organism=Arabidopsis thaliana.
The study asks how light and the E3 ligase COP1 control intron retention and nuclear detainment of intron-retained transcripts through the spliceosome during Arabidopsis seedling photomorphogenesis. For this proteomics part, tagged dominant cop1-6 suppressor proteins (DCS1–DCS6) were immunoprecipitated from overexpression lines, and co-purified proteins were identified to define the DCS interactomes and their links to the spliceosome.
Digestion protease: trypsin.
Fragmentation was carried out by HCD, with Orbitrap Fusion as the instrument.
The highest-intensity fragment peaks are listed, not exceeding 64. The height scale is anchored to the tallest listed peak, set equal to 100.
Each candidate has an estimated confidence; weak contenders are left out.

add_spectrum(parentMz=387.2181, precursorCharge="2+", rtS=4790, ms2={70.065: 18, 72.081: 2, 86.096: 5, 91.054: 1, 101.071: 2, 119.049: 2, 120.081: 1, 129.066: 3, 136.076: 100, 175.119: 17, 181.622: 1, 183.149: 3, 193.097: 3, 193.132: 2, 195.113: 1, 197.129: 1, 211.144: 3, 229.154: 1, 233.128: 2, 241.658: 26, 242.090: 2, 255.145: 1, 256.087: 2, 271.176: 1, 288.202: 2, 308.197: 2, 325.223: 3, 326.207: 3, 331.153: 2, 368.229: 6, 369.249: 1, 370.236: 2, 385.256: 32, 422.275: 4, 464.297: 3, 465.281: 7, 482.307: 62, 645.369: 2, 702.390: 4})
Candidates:
  AGYPPLR (confidence 0.99)
Modified residues: none
Elemental formula: C36H56N10O9
Share of listed intensity explained: 89%
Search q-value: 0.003
Stretches of unproven order: none
Peaks accounted for:
imm. Y: 136.076
y4: 482.307
y3: 385.256
y4 2+: 241.658
imm. P: 70.065
y1: 175.119
y4-NH3: 465.281
y3-NH3: 368.229
imm. L/I: 86.096
y6: 702.390
y4-H2O: 464.297
b2: 129.066
int(PL): 211.144
int(PL-CO): 183.149
y5: 645.369
int(PPL): 308.197
y2: 288.202
a2: 101.071
y2-NH3: 271.176
int(PP): 195.113